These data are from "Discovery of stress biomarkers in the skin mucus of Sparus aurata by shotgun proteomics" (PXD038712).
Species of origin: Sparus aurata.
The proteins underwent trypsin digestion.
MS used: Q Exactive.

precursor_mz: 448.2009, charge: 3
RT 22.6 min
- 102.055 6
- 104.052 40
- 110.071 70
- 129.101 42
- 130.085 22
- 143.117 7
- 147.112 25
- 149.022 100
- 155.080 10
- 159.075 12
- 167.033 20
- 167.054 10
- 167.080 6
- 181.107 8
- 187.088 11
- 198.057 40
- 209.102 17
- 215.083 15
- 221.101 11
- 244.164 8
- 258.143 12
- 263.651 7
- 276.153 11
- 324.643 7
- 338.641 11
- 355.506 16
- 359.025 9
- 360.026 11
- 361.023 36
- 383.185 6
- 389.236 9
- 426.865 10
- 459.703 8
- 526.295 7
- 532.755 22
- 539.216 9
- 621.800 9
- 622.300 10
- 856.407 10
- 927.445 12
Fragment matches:
147.112 y1+ +K
276.153 y2+ +E
389.236 y3+ +L
526.295 y4+ +H
263.651 y4++
856.407 y7+ +SQD
927.445 y8+ +A
532.755 y9++ +H
355.506 y9+++
129.101 y1-H2O+
130.085 y1-NH3+
258.143 y2-H2O+
215.083 b2-CH4SO+
426.865 parent-CH4SO+++
102.055 immonium E
104.052 immonium M
110.071 immonium H
ID: MM[Oxidation]HASQDHLEK, 0.65; M[Oxidation]MHASQDHLEK, 0.35